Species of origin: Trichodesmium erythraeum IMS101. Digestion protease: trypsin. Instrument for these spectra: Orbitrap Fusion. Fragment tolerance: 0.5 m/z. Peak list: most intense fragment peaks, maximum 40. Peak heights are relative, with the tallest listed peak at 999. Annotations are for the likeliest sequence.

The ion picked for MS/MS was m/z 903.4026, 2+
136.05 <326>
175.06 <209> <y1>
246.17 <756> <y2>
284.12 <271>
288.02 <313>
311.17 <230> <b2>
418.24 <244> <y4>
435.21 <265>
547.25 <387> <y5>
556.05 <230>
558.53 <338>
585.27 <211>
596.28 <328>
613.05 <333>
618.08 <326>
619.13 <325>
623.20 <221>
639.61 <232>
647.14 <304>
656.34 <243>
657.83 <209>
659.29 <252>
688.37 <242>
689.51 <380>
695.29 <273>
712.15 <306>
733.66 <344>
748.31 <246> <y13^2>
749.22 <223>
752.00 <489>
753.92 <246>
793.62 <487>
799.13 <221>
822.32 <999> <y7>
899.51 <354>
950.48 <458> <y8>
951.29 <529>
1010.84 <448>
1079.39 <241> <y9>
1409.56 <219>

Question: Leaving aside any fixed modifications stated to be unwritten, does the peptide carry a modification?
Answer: No.

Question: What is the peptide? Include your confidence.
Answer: YFSEAEEQKFEGDAR, probability 0.99

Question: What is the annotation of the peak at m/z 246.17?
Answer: m/z 246.17 corresponds to y2, i.e. the last 2 residues (AR), charge 1+.